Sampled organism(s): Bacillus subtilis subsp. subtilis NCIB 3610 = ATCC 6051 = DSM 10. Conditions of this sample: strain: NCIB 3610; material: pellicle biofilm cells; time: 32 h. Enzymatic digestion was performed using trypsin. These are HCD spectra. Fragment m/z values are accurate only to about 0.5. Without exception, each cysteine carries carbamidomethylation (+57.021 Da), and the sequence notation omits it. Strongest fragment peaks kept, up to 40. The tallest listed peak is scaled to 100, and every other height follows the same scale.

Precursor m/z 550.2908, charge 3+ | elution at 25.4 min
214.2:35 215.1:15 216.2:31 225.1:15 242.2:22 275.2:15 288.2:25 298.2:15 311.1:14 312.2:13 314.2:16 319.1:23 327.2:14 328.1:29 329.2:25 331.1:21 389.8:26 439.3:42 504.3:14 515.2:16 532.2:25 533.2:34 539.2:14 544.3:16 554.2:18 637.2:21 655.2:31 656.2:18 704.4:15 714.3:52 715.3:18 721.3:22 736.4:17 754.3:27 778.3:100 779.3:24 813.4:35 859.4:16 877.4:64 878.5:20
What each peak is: 214.2 a2+; 242.2 b2+; 275.2 y2+; 311.1 b3-H2O+; 389.8 y7++; 439.3 y8++; 539.2 y10++; 554.2 b5-H2O+; 655.2 b6-H2O+; 704.4 y13++; 721.3 y6+; 754.3 b7-H2O+; 778.3 y7+; 779.3 y7+ 13C; 859.4 y8-H2O+; 877.4 y8+; 878.5 y8+ 13C
Peptide matches: {"QLSQDTVVGGM[Oxidation]EIKK": "almost certain, 99%"}
PTMs: oxidation on M11; Mass error: +0.2 ppm; Explained intensity: 50%; Taxon: Bacillus subtilis; Precursor neutral mass: 1647.851 Da; Order taken from the database: Q1-L2, S3-D5, T6-V7, G10-I13